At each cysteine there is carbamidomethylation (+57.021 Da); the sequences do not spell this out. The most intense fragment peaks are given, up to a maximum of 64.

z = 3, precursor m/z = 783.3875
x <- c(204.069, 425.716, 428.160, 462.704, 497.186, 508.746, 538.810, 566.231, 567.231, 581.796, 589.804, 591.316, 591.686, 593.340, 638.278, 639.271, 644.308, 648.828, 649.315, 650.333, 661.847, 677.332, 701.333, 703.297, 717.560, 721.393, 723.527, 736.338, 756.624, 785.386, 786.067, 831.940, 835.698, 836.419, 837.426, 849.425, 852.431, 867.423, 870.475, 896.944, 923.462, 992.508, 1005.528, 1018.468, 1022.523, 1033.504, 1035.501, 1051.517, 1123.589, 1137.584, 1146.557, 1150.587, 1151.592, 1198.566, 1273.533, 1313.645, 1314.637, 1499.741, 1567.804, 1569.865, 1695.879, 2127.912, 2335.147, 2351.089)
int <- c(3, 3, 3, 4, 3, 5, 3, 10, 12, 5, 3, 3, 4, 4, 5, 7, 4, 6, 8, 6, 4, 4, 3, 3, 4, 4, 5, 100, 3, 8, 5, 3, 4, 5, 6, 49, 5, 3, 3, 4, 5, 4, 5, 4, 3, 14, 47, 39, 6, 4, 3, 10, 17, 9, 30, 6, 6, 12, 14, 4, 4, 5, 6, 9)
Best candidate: ILHQTQDSQVYWIVACGSSR (99%)
Modifications: only the fixed ones
Chemical formula: C102H158N30O32S
Theoretical neutral mass: 2347.1379 Da
Error: +1.2 ppm
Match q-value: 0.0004
Taxon: Mus musculus
Order not shown by the fragments: I1-T5, V14-A15, C16-R20
Assignments:
y5 566.231
y7 736.338
y8 849.425
y9 1035.501
y10 1198.566
y11(2+) 649.315
b5 593.340
b6 721.393
b7 836.419
b8 923.462
b9 1051.517
b10 1150.587
b11 1313.645
b12 1499.741
y9-NH3 1018.468
b9-H2O 1033.504
b11 iso1 1314.637

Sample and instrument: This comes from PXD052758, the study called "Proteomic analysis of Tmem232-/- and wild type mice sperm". The sample under study is from Mus musculus. enzyme=trypsin. The data come from timsTOF Pro. Peaks come from MaxQuant's processed lists, in which most multiply charged fragments are given as 1+.